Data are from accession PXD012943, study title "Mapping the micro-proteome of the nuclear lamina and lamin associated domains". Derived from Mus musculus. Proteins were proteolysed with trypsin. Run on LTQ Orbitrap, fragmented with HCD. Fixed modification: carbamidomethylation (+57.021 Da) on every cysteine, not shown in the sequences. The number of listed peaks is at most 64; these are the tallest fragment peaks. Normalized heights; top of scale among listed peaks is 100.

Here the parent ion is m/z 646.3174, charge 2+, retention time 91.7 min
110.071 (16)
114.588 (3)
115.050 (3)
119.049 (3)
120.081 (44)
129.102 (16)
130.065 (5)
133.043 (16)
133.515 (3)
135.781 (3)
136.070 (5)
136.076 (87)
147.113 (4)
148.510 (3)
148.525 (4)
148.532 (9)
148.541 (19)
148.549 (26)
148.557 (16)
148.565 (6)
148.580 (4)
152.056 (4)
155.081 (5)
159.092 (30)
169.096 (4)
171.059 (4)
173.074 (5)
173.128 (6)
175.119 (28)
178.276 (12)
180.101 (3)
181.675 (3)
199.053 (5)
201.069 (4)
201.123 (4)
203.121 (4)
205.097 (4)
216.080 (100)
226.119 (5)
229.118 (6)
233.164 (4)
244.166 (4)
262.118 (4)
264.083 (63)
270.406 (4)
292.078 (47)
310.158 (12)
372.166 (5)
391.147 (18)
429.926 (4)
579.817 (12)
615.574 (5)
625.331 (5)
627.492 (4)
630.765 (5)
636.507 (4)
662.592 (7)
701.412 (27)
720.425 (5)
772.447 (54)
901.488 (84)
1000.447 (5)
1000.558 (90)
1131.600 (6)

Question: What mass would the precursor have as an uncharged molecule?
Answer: 1290.620 Da = 2 × (m/z − 1.00728).

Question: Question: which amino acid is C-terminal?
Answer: Residue: arginine (R).

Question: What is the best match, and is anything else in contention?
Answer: {"CMVEAWNLLR": "99%"}

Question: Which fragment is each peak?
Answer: a1 at 133.043, imm(W) at 159.092, y1 at 175.119, int(VE-CO) at 201.123, int(VE) at 229.118, a2 at 264.083, b2 at 292.078, int(AWN) at 372.166, b3 at 391.147, y5 at 701.412, y6 at 772.447, y7 at 901.488, y8 at 1000.558, y9 at 1131.600

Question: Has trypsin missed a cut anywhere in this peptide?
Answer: Missed sites: 0.

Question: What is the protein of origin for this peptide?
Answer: Protein ELYS (Ahctf1, Q8CJF7), residues 888 to 897.